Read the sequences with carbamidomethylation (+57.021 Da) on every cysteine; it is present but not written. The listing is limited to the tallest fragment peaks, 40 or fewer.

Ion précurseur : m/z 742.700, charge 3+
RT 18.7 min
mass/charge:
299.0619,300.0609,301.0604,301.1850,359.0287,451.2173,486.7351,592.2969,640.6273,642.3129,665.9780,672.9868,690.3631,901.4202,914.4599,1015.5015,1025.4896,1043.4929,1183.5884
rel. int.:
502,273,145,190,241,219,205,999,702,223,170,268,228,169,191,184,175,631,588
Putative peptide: (+26.02)-KGEGTTTAEAAPATGSKPDEPGK (speculative, 35%)
Neutral mass: 2225.078 Da
Explained peaks: {"301.19": "y3", "451.22": "b9^2+", "486.74": "b10^2+", "592.30": "y12^2+", "642.31": "y6", "901.42": "b9", "914.46": "y9", "1015.50": "y10", "1025.49": "b11-H2O", "1043.49": "b11", "1183.59": "y12"}

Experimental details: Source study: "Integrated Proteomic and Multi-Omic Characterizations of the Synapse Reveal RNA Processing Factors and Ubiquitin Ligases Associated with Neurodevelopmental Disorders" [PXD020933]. Species listed for the study: Homo sapiens and Mus musculus. Proteins were digested with trypsin. The measurements used Q Exactive as the mass spectrometer and HCD for fragmentation.